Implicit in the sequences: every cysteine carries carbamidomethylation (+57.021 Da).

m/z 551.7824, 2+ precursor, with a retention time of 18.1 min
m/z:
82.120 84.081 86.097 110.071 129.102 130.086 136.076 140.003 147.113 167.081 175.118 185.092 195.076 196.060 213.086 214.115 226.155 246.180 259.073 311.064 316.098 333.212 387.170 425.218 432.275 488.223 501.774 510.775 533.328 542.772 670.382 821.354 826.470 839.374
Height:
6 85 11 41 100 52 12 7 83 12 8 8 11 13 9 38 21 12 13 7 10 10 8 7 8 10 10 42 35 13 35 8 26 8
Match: EM[Oxidation]GVHTVSVK 0.99
Chemical formula: C46H79N13O16S | Precursor mass error: +1.3 ppm | Cleavages seen: 7 of 9 | Order not shown by the fragments: E1-M2, G3-V4
Explained peaks: 147.113 [y1], 246.180 [y2], 333.212 [y3], 432.275 [y4], 533.328 [y5], 670.382 [y6], 826.470 [y8], 129.102 [y1-H2O], 130.086 [y1-NH3], 213.086 [b2-CH4SO], 259.073 [b2-H2O], 316.098 [b3-H2O], 839.374 [b8-H2O], 542.772 [precursor-H2O++], 84.081 [immonium K-NH3], 110.071 [immonium H]

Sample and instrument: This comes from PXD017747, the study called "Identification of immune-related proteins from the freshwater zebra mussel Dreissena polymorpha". Taxonomy: Dreissena polymorpha. Digestion: trypsin. The instrument in this experiment was Q Exactive HF.